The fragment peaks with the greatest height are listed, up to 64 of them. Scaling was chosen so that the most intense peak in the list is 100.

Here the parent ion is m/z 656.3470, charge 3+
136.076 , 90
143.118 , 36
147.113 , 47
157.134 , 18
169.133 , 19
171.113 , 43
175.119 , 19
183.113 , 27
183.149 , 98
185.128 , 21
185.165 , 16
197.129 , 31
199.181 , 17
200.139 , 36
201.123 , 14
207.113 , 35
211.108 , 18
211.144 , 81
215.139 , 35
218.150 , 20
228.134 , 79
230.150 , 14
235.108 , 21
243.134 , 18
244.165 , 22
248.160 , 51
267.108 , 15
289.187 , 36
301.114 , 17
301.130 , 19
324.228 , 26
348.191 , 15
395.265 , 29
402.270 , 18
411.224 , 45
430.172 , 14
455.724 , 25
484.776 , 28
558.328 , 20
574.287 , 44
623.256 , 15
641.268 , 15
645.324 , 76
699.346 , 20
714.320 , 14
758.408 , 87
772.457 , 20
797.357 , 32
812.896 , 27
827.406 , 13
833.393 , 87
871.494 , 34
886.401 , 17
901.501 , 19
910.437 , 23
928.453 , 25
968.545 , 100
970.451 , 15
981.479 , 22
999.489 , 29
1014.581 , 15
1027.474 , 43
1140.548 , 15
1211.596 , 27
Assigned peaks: 136.08: imm. Y, 143.12: a2, 147.11: y1, 157.13: internal IA-CO, 171.11: b2, 183.15: internal PL-CO, 185.13: internal IA, 211.14: internal PL, 230.15: y2-H2O, 248.16: y2, 267.11: internal HE, 301.13: internal YH, 324.23: internal PLI, 348.19: internal IAY, 395.27: internal APLI, 411.22: y3, 430.17: internal YHE, 455.72: b8-H2O++, 484.78: y8++, 558.33: internal PLIAY, 574.29: y4, 645.32: y5, 699.35: b6, 758.41: y6, 827.41: b7, 871.49: y7, 910.44: b8-H2O, 928.45: b8, 968.55: y8, 981.48: b9-H2O, 999.49: b9
Best hit: LGVYHEQTAPLIAYYTK (firm)
Elemental formula: C93H139N21O26
Calculated mass: 1966.0200 Da
Precursor error: -0.4 ppm
Intensity explained: 58%
Backbone bonds with an ion: 12 of 16
Protein: Adenylate kinase (adk, B6EHK0)
Residues: 169-185
Organism: Aliivibrio salmonicida
Measured neutral mass: 1966.019 Da
Residues the ladder does not order: L1-G2, V3-E6
Probable second peptide in the scan: YANNNM(+15.99)TELEEQLIAAK/3 at m/z 656.65, with 218.15: y2, 235.11: b2, 289.19: y3, 402.27: y4, 772.46: y7, 901.50: y8, 1014.58: y9

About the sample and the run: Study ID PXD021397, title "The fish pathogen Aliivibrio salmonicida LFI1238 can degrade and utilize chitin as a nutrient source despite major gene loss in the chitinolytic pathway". Sampled organism(s): Aliivibrio salmonicida LFI1238. Conditions of this sample: strain: LFI1238; medium: minimal medium with 1% beta-chitin as sole carbon source; time: mid-exponential phase. Cleavage enzyme: trypsin. Precursors were fragmented using HCD; instrument: Q Exactive.